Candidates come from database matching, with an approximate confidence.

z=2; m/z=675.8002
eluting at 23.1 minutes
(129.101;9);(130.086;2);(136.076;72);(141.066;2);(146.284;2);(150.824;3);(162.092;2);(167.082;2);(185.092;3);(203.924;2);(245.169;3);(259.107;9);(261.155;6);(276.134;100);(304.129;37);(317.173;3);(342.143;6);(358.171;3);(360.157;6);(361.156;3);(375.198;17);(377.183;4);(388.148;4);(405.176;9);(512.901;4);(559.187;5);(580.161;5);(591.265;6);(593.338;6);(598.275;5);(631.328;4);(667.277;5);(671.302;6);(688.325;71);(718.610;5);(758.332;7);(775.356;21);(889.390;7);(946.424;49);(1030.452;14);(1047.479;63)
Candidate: [+26.0157]-NYTGNSPSENNK, probability 0.90
Mods: an acetaldehyde adduct on the N-terminus
Calculated monoisotopic mass: 1349.5848 Da
Error: +0.8 ppm
Bond coverage: 9 of 11
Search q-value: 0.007
From protein: Merozoite surface protein 1 (MSP1, Q8I0U8)
Peak assignments: 261.16: y2, 375.20: y3, 591.27: y5, 688.33: y6, 775.36: y7, 889.39: y8, 946.42: y9, 1047.48: y10, 141.07: b1, 304.13: b2, 405.18: b3, 129.10: y1-H2O, 130.09: y1-NH3, 358.17: y3-NH3, 671.30: y6-NH3, 758.33: y7-NH3, 1030.45: y10-NH3, 388.15: b3-NH3, 276.13: a2, 377.18: a3, 667.28: p-NH3++, 167.08: int(SP-H2O), 185.09: int(SP), 136.08: imm Y

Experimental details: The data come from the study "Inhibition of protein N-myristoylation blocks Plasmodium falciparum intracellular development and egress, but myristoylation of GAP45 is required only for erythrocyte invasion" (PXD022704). Sample from Plasmodium falciparum 3D7. The sample: strain: 3D7; material: schizont-stage parasites (saponin-lysed infected erythrocytes); treatment: vehicle (DMSO); time: 11 hours labelling, 34 to 45 hours post-invasion; medium: RPMI 1640 with Albumax II; extract: YnMyr-labelled proteins, neutravidin enriched. Proteins were cut into peptides with trypsin. Tandem mass spectra were obtained on Q Exactive.